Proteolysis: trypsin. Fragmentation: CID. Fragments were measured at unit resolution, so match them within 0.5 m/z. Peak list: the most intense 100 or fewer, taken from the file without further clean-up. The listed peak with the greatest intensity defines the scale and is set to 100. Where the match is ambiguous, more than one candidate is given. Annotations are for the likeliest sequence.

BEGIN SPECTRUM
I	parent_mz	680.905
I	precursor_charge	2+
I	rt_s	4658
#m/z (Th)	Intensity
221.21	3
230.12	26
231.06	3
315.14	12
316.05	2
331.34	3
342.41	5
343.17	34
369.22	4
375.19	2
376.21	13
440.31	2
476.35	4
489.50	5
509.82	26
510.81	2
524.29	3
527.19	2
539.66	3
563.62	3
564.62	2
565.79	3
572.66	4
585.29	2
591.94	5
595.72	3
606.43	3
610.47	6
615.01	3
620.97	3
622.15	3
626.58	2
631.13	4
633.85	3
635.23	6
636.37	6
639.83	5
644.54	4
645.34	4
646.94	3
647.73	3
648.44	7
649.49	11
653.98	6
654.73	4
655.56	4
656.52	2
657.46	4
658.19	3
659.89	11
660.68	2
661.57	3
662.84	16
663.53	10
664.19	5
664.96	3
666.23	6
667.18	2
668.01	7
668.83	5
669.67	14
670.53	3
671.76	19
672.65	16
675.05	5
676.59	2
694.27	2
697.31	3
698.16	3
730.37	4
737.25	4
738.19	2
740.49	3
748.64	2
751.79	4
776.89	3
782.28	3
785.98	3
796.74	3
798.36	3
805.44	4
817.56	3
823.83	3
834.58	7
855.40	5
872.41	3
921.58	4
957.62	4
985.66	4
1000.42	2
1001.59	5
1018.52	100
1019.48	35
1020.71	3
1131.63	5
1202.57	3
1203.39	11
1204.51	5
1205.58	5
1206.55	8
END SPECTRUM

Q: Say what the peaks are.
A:
a1	315.14
b1	343.17
y1	376.21
b2	440.31
y7²⁺	509.82
b3	527.19
y3	649.49
precursor-H2O²⁺	671.76
y5	834.58
b6-NH3	855.40
b6	872.41
y6	921.58
y7	1018.52
y7 isotope	1019.48

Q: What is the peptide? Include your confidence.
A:
1. (tmt)-LPSGQC(cam)LK(tmt) (95%)

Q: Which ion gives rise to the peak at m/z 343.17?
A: m/z 343.17 represents b1, namely the first residue (L), charge 1+.

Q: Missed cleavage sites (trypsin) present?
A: No missed sites.